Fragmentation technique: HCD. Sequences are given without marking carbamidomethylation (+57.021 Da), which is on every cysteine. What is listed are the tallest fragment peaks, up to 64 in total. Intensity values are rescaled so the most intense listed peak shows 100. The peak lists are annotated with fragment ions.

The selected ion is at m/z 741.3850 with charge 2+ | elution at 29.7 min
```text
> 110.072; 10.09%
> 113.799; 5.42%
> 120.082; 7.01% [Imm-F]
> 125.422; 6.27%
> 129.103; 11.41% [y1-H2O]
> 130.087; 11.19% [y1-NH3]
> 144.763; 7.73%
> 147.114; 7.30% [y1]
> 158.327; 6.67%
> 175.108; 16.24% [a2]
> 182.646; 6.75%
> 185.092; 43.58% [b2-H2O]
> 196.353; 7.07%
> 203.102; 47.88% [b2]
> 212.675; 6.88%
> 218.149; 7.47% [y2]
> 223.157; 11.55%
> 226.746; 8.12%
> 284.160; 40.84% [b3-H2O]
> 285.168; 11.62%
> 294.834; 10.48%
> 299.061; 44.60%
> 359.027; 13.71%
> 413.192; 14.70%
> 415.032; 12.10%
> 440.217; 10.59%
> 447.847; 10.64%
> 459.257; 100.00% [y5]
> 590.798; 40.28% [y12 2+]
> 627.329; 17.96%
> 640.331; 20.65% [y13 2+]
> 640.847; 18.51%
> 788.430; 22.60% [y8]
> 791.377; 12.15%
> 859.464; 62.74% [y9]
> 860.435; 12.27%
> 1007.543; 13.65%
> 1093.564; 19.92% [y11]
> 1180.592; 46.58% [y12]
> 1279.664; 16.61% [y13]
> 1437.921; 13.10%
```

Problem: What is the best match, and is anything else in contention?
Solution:
- TTVSSFANSKPGSAK (confidence 99%)

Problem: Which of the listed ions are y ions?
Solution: y1, y2, y5, y8, y9, y11, y12 and y13.

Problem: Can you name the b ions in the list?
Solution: b2.